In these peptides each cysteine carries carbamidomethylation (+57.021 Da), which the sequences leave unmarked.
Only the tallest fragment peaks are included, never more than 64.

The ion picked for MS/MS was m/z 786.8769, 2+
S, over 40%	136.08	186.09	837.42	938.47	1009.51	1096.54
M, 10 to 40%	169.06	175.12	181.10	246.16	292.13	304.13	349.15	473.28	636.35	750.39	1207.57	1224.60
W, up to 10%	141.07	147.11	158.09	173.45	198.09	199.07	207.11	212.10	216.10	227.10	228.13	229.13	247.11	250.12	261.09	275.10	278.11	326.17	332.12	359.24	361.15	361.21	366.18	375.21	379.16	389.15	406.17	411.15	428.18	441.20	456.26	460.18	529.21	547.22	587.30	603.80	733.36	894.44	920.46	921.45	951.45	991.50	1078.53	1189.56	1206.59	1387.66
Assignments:
mz,ion
175.12,y1
246.16,y2
359.24,y3
473.28,y4
636.35,y5
750.39,y6
837.42,y7
938.47,y8
1009.51,y9
1096.54,y10
1224.60,y11
1387.66,y12
186.09,b2
349.15,b3
229.13,y2-NH3
456.26,y4-NH3
733.36,y6-NH3
920.46,y8-H2O
921.45,y8-NH3
991.50,y9-H2O
1078.53,y10-H2O
1206.59,y11-H2O
1207.57,y11-NH3
603.80,y11-H2O^2+
169.06,b2-NH3
332.12,b3-NH3
460.18,b4-NH3
547.22,b5-NH3
158.09,a2
198.09,int(QS-H2O)
216.10,int(QS)
228.13,int(NI)
250.12,int(NY-CO)
278.11,int(NY)
292.13,int(YQ)
361.15,int(YQS-H2O)
379.16,int(YQS)
406.17,int(NYQ)
136.08,imm Y
Rank 1: ANYQSATSNYNIAR
Assignment confidence: 99%
Mass error: +4.1 ppm
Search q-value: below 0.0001
Protein's organism: Fusobacterium nucleatum
Measured neutral mass: 1571.739 Da
Residues whose order the peaks leave open: A1-N2

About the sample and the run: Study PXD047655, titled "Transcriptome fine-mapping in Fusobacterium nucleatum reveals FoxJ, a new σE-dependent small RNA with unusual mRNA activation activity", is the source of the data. Sample from Fusobacterium nucleatum subsp. nucleatum ATCC 23726. Recorded for this sample: strain: ATCC 23726; material: cells; genome: NZ_CP028109.1. For digestion, trypsin was used. The measurements used Orbitrap Fusion as the mass spectrometer and HCD for fragmentation.